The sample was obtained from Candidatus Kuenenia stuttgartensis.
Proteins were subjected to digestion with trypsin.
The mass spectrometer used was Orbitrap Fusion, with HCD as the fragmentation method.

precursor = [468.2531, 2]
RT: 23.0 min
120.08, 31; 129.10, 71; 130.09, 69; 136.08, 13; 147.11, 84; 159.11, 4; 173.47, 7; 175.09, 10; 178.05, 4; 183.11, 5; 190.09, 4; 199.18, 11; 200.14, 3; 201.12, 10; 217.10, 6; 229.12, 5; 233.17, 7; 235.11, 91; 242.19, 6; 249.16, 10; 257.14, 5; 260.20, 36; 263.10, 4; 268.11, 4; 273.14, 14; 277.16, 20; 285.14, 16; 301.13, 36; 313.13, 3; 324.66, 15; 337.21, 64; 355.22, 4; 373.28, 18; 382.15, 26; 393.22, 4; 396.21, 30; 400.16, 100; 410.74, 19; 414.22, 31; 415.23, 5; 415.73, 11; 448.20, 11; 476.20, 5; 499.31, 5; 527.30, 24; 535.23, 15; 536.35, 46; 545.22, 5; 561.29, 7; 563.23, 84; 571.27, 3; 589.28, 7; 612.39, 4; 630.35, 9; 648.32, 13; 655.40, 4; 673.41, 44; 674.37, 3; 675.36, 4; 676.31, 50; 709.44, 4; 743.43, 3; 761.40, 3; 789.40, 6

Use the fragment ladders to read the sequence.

The 2+ precursor at m/z 468.2531 corresponds to a neutral mass of 934.492 Da.

y fragments, read from the C-terminus, starting with one water and one proton (19.018):
y1 147.11: +128.09 = K
y2 260.20: +113.09 = L/I
y3 373.28: +113.08 = L/I
y4 536.35: +163.07 = Y
y5 673.41: +137.06 = H
Taking the last y ion from MH+ leaves 262.09 = a gap (could be D + F, or M + M, in either order)

b ladder (N-terminus first), start = proton (1.007):
b2 263.10: +262.09 = a gap (could be D + F, or M + M, in either order)
b3 400.16: +137.06 = H
b4 563.23: +163.07 = Y
b5 676.31: +113.08 = L/I
b6 789.40: +113.09 = L/I
Between the last b ion and the whole peptide (MH+ - H2O): 128.09 = K

So far the sequence reads [262.09]HYLLK, with masses in place of the unread parts. Any L could be I.

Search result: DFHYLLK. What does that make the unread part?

262.09: DF, 262.095 by calculation
Peptide mass: 934.491 Da (calculated).

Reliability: confident
Peak annotations: imm. F = 120.08, y1-H2O+ = 129.10, y1-NH3+ = 130.09, imm. Y = 136.08, y1+ = 147.11, a2+ = 235.11, y2-H2O+ = 242.19, internal YL-CO = 249.16, internal FH-CO = 257.14, y2+ = 260.20, b2+ = 263.10, internal HY-CO = 273.14, internal YL = 277.16, internal FH = 285.14, internal HY = 301.13, y5++ = 337.21, y3+ = 373.28, b3-H2O+ = 382.15, b3+ = 400.16, y6++ = 410.74, internal HYL = 414.22, internal FHY = 448.20, internal HYLL = 527.30, a4+ = 535.23, y4+ = 536.35, b4-H2O+ = 545.22, internal FHYL = 561.29, b4+ = 563.23, a5+ = 648.32, y5+ = 673.41, b5+ = 676.31, a6+ = 761.40, b6+ = 789.40